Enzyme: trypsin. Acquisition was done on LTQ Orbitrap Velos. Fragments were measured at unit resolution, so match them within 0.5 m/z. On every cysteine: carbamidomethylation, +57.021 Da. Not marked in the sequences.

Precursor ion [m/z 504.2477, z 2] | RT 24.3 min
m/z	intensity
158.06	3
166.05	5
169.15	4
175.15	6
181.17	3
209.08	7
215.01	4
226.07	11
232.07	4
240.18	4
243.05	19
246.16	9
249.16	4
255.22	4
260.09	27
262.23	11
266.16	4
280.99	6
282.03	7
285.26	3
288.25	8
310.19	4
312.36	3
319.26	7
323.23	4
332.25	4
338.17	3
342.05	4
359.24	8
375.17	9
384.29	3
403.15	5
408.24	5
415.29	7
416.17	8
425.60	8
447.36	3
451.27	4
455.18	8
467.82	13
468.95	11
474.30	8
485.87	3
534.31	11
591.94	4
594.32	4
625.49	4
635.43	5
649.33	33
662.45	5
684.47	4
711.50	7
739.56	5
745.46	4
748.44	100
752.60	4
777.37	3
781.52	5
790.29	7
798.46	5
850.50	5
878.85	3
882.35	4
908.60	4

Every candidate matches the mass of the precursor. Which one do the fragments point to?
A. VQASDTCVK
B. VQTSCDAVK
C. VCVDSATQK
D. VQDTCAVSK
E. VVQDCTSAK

Select C (VCVDSATQK).

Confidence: 98%
Peaks accounted for: {"y7": 748.44, "y6": 649.33, "b2": 260.09, "y5": 534.31, "y7(2+)": 375.17, "b4": 474.30, "a2": 232.07, "y4": 447.36}